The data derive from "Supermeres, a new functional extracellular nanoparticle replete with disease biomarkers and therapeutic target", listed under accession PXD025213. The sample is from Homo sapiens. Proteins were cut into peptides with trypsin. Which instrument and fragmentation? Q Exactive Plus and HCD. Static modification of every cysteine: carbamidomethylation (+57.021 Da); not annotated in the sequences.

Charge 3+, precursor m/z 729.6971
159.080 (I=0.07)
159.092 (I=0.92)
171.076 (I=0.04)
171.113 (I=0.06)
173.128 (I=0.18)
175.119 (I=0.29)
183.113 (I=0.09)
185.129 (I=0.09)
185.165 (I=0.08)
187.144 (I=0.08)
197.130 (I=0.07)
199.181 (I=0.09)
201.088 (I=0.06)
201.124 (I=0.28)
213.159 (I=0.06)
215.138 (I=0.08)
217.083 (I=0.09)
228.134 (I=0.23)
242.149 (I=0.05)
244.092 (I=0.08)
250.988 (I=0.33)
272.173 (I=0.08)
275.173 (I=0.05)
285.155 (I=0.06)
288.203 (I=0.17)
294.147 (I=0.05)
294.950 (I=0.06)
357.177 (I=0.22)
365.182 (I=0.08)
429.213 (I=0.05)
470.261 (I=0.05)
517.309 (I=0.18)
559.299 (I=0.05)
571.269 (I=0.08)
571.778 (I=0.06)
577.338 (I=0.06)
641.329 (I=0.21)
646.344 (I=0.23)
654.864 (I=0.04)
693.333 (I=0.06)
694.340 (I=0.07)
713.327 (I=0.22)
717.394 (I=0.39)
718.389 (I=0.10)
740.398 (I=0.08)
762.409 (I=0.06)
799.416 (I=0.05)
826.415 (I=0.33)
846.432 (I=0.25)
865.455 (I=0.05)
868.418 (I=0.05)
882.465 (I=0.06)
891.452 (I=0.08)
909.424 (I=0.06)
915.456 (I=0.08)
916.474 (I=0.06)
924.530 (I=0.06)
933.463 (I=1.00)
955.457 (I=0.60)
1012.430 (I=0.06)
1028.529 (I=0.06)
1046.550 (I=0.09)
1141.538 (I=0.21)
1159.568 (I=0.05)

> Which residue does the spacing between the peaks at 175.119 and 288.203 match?
The peaks are 113.084 apart, matching leucine or isoleucine (L/I) with residue mass 113.084.

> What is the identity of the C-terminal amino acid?
Arginine [R].

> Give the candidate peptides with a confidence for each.
DTVHM(ox)LLEWLSEAEQTLR
Confidence in the match: confident

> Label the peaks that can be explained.
159.092: immonium W
173.128: internal-TV-28
175.119: y1
183.113: internal-TV-18
187.144: internal-TL-28
197.130: internal-TL-18
201.088: internal-EA
201.124: internal-TV
215.138: internal-TL
217.083: b2
288.203: y2
429.213: internal-LEW
517.309: y4
571.269: b9^2
646.344: y5
713.327: b6
717.394: y6
762.409: b7-64
826.415: b7
846.432: y7
891.452: b8-64
915.456: y8-18
933.463: y8
955.457: b8
1028.529: y9-18
1046.550: y9
1141.538: b9

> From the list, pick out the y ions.
y1, y2, y4, y5, y6, y7, y8 and y9.